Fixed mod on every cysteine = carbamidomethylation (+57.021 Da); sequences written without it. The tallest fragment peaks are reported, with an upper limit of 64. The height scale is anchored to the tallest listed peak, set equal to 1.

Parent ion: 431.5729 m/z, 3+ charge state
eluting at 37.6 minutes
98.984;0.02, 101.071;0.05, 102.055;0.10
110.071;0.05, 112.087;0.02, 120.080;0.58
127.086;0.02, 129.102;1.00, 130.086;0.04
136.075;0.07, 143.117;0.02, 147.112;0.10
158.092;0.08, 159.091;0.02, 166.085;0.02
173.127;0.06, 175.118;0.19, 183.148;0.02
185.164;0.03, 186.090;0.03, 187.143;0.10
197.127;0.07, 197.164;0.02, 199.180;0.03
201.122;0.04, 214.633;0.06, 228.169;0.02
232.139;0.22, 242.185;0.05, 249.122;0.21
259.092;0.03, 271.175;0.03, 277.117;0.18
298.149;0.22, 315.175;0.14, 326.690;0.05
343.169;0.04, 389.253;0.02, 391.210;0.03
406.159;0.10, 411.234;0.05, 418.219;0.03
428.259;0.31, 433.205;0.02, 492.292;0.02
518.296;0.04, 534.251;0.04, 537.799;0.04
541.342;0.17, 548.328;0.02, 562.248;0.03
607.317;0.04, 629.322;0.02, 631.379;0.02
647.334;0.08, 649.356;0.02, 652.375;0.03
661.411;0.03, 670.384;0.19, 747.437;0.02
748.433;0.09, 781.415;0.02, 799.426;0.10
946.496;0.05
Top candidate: unidentified

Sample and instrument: Species sampled: Phaeodactylum tricornutum. Conditions of this sample: material: cells. Protease: trypsin. Mass spectrometer used: Q Exactive Plus.